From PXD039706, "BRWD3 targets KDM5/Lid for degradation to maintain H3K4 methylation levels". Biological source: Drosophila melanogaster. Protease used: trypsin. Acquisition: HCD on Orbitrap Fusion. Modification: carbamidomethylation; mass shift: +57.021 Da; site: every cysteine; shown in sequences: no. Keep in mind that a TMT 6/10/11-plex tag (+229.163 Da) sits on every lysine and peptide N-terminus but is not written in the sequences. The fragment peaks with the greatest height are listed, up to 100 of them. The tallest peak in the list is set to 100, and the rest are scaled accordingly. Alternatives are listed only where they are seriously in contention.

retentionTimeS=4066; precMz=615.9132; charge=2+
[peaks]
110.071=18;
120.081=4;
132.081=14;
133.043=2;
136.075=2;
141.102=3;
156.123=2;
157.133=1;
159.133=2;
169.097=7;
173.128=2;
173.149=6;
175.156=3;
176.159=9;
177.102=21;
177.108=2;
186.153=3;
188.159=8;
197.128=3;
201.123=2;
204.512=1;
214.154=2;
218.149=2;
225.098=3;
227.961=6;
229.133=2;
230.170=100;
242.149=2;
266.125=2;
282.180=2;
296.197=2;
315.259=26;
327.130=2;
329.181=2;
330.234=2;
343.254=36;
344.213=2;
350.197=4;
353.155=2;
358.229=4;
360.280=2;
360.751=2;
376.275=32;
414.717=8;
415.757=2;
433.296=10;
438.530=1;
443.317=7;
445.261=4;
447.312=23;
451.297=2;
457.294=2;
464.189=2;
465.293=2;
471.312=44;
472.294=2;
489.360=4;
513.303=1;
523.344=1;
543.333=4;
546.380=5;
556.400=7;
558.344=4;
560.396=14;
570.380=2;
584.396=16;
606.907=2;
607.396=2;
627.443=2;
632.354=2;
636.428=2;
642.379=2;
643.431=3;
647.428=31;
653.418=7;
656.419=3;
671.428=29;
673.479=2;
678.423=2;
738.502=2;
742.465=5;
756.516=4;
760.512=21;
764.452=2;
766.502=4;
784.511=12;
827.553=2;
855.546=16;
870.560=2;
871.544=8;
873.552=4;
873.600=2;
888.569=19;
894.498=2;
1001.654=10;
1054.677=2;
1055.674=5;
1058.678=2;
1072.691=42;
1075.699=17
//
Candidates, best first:
- LQLSLAK - 0.95
Modified residues: only the fixed ones
Elemental formula: C51[13C]8H105N11[15N]2O14
Calculated mass: 1229.8113 Da
Matched intensity: 60%
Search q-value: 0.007
Species: Drosophila melanogaster
Observed mass: 1229.812 Da
Stretches of unproven order: none
Assigned peaks: 173.128 is int LS-CO, 201.123 is int LS, 214.154 is int QL-CO, 230.170 is tag ion, 242.149 is int QL, 315.259 is a1, 329.181 is int QLS, 343.254 is b1, 376.275 is y1, 443.317 is a2, 447.312 is y2, 471.312 is b2, 556.400 is a3, 560.396 is y3, 584.396 is b3, 606.907 is prec-H2O++, 607.396 is prec-NH3++, 643.431 is a4, 647.428 is y4, 653.418 is b4-H2O, 671.428 is b4, 756.516 is a5, 760.512 is y5, 766.502 is b5-H2O, 784.511 is b5, 827.553 is a6, 855.546 is b6, 870.560 is y6-H2O, 871.544 is y6-NH3, 888.569 is y6